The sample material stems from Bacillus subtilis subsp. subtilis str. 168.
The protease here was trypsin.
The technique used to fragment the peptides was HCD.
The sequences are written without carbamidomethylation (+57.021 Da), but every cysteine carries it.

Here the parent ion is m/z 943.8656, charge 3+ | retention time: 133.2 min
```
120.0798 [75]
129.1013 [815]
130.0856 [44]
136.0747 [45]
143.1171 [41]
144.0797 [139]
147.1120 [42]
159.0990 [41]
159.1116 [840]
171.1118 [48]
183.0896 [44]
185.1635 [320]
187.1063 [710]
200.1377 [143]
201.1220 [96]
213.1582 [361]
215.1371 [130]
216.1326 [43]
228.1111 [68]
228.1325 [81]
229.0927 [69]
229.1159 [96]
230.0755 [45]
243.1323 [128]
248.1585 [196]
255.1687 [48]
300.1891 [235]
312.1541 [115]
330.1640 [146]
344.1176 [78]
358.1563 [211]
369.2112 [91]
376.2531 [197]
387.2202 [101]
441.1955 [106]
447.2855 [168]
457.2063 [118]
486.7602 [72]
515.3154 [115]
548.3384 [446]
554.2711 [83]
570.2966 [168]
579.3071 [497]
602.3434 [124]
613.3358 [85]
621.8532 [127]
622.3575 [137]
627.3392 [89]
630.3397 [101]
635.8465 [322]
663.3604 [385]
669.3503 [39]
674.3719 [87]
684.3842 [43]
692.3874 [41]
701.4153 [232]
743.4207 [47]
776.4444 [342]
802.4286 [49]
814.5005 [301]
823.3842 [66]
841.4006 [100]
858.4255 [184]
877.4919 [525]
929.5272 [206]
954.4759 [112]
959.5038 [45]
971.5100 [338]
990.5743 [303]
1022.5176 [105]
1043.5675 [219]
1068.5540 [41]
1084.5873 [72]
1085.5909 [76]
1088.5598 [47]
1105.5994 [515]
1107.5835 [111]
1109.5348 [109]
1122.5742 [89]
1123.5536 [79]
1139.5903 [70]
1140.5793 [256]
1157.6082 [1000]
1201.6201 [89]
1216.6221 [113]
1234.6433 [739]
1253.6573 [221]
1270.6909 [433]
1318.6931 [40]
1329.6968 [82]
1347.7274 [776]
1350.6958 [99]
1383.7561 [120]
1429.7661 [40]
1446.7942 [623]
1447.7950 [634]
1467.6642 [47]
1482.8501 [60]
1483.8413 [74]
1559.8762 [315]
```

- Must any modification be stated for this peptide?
  Modifications to report: none.

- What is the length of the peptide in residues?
  26 residues long.

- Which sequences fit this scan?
  SVLSSKVIDNNIIVLEDLTLDTAKTK - 0.99

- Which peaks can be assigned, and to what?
  129.1013  y1-H2O
130.0856  y1-NH3
147.1120  y1
159.1116  a2
185.1635  int VL-CO
187.1063  b2
200.1377  int AK
201.1220  int LS
213.1582  int VL
215.1371  int LT
216.1326  int SK
228.1325  int NI
229.0927  int NN
229.1159  int ID
230.0755  int DN
243.1323  int LE
248.1585  y2
300.1891  b3
312.1541  int DLT-H2O
330.1640  int DLT
344.1176  int DNN
358.1563  int LED
369.2112  b4-H2O
376.2531  y3
387.2202  b4
447.2855  y4
548.3384  y5
570.2966  b11-H2O^2
579.3071  b11^2
602.3434  b6
627.3392  b12-NH3^2
635.8465  b12^2
663.3604  y6
674.3719  y12^2
684.3842  b7-NH3
692.3874  b13^2
701.4153  b7
776.4444  y7
814.5005  b8
877.4919  y8
929.5272  b9
990.5743  y9
1043.5675  b10
1105.5994  y10
1139.5903  b11-H2O
1140.5793  b11-NH3
1157.6082  b11
1216.6221  y11-H2O
1234.6433  y11
1253.6573  b12-NH3
1270.6909  b12
1347.7274  y12
1429.7661  y13-NH3
1446.7942  y13
1447.7950  y13 13C
1482.8501  b14
1483.8413  b14 13C
1559.8762  y14

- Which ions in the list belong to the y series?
  y1, y2, y3, y4, y5, y6, y7, y8, y9, y10, y11, y12, y13 and y14.